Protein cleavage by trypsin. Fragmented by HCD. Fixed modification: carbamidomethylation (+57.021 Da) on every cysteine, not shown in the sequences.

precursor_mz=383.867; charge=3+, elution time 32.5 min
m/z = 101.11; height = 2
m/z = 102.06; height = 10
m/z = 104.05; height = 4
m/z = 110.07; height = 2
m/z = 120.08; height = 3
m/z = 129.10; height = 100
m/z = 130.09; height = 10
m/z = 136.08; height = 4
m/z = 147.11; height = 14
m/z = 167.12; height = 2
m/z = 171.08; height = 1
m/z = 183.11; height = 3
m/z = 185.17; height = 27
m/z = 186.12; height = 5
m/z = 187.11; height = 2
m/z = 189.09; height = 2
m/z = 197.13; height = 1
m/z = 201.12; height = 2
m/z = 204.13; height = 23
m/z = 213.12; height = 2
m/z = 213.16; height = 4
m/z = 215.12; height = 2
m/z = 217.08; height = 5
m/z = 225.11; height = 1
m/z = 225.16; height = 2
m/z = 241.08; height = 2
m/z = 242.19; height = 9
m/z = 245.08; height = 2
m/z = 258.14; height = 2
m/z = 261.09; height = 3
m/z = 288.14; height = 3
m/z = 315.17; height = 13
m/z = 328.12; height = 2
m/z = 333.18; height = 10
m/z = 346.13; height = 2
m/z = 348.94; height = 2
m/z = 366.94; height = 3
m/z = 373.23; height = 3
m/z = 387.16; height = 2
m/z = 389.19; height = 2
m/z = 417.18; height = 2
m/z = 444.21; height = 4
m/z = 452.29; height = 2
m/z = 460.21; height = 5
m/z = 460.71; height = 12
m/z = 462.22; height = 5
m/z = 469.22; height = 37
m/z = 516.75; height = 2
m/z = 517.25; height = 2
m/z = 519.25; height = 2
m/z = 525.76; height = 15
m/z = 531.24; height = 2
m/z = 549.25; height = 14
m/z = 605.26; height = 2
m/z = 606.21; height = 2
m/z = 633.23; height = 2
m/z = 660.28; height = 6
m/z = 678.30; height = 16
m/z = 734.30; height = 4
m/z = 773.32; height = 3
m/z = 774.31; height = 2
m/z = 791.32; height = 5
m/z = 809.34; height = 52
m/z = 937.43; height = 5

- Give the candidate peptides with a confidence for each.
  VIKMESEEGK
Estimated confidence: 0.99
Other contenders: nothing close

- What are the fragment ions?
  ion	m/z
immonium K	101.11
immonium E	102.06
immonium M	104.05
y(1)-H2O	129.10
y(1)-NH3	130.09
y(1)	147.11
a(2)	185.17
y(2)-H2O	186.12
y(2)-NH3	187.11
int(ES-CO)	189.09
y(2)	204.13
b(2)	213.16
int(ES)	217.08
int(IK)	242.19
int(ME)	261.09
y(3)-H2O	315.17
int(ESE-H2O)	328.12
y(3)	333.18
int(ESE)	346.13
int(IKM)	373.23
int(KME)	389.19
y(4)-H2O	444.21
y(8)-H2O++	460.21
y(8)-NH3++	460.71
y(4)	462.22
y(8)++	469.22
y(9)-H2O++	516.75
y(9)-H2O++ isotope	517.25
y(9)++	525.76
y(5)-H2O	531.24
y(5)	549.25
y(6)-H2O	660.28
y(6)	678.30
y(7)-H2O	791.32
y(7)	809.34
y(8)	937.43

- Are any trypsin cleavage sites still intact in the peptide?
  Uncut after K3; total 1.

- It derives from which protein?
  Protein PML (PML, P29590), residues 488 to 497.

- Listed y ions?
  y1, y2, y3, y4, y5, y6, y7, y8 and y9.

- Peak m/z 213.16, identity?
  At m/z 213.16: b(2), corresponding to the first 2 residues (VI), charge 1+.